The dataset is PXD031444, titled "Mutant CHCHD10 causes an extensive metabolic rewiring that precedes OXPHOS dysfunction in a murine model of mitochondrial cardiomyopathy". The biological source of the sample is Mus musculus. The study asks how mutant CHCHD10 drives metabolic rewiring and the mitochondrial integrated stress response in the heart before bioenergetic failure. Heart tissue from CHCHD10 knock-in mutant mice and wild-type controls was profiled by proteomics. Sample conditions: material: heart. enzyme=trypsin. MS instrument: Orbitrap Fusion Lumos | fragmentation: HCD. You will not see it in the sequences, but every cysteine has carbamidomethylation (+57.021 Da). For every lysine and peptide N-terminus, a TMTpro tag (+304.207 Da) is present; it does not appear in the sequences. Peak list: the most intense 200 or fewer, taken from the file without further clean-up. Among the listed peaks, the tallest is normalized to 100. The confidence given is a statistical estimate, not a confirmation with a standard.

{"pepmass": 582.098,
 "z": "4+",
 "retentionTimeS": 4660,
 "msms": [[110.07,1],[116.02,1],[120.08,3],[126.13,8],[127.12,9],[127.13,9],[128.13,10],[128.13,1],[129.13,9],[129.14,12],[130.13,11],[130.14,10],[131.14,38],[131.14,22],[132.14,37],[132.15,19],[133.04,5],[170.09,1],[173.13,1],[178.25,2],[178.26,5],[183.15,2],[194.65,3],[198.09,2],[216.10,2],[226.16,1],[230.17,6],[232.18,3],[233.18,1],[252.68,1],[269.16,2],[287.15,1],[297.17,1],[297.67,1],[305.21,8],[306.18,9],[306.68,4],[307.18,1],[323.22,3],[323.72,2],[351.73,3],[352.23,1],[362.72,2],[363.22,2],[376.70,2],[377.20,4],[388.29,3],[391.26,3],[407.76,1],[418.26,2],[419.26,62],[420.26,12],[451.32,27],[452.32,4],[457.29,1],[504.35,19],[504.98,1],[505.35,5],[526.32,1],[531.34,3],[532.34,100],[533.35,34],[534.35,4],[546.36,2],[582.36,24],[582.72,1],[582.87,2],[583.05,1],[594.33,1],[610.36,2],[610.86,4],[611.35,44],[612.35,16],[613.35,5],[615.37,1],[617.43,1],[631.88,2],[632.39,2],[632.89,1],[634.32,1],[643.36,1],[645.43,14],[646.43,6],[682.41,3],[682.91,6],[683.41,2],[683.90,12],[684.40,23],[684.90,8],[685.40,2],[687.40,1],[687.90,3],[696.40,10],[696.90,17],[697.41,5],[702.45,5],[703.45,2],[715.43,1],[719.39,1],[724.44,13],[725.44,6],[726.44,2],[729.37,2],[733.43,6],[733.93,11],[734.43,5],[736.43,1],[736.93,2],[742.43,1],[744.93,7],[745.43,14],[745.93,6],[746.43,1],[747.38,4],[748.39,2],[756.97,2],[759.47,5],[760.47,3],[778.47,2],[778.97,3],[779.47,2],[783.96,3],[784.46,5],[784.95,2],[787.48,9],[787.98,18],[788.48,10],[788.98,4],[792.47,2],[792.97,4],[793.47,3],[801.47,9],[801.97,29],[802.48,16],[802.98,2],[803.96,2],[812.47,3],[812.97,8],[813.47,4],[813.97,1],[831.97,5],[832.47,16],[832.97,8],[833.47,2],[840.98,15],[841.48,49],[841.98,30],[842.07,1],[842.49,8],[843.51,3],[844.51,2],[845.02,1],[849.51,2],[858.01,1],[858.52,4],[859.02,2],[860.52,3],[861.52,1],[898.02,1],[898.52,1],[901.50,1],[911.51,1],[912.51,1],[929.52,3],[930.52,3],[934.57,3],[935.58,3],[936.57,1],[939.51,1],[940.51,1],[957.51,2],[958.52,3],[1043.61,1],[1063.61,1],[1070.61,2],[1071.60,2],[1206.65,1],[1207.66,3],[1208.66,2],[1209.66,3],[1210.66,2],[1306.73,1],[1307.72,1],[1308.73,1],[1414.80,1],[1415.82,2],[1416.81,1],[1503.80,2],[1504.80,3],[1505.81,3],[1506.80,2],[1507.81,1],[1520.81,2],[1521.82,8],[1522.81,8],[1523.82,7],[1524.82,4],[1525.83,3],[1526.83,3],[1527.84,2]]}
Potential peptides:
1. NILGGTVFREPIICK - 0.99
Monoisotopic mass: 2324.3536 Da | Explained intensity: 59% | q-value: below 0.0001 | Protein match: Isocitrate dehydrogenase [NADP], mitochondrial (Idh2, P54071) | Neutral mass: 2324.363 Da | Stretches of unproven order: none
Peak identities: 451.32 -> y1+ | 226.16 -> y1++ | 611.35 -> y2+ | 306.18 -> y2++ | 724.44 -> y3+ | 362.72 -> y3++ | 934.57 -> y5+ | 1063.61 -> y6+ | 610.36 -> y7++ | 683.90 -> y8++ | 733.43 -> y9++ | 783.96 -> y10++ | 812.47 -> y11++ | 840.98 -> y12++ | 419.26 -> b1+ | 532.34 -> b2+ | 645.43 -> b3+ | 702.45 -> b4+ | 759.47 -> b5+ | 860.52 -> b6+ | 631.88 -> b9++ | 696.40 -> b10++ | 744.93 -> b11++ | 801.47 -> b12++ | 858.01 -> b13++ | 594.33 -> y2-NH3+ | 297.67 -> y2-NH3++ | 831.97 -> y12-H2O++ | 687.40 -> b10-H2O++ | 792.47 -> b12-H2O++ | 849.51 -> b13-NH3++ | 929.52 -> b14-NH3++ | 391.26 -> a1+ | 504.35 -> a2+ | 617.43 -> a3+ | 198.09 -> int GGT-H2O | 216.10 -> int GGT | 120.08 -> immonium F | 133.04 -> immonium C(cam) | 305.21 -> whole tag | 126.13 -> reporter | 127.12 -> reporter | 127.13 -> reporter | 128.13 -> reporter | 128.13 -> reporter | 129.13 -> reporter | 129.14 -> reporter | 130.13 -> reporter | 130.14 -> reporter | 131.14 -> reporter | 131.14 -> reporter | 132.14 -> reporter | 132.15 -> reporter | 306.68 -> y2++ isotope | 307.18 -> y2++ 2nd isotope | 420.26 -> b1+ isotope | 452.32 -> y1+ isotope | 505.35 -> a2+ isotope | 533.35 -> b2+ isotope | 534.35 -> b2+ 2nd isotope | 612.35 -> y2+ isotope | 613.35 -> y2+ 2nd isotope | 632.39 -> b9++ isotope | 632.89 -> b9++ 2nd isotope | 646.43 -> b3+ isotope | 696.90 -> b10++ isotope | 697.41 -> b10++ 2nd isotope | 703.45 -> b4+ isotope | 725.44 -> y3+ isotope | 726.44 -> y3+ 2nd isotope | 760.47 -> b5+ isotope | 784.46 -> y10++ isotope | 784.95 -> y10++ 2nd isotope | 861.52 -> b6+ isotope | 935.58 -> y5+ isotope | 936.57 -> y5+ 2nd isotope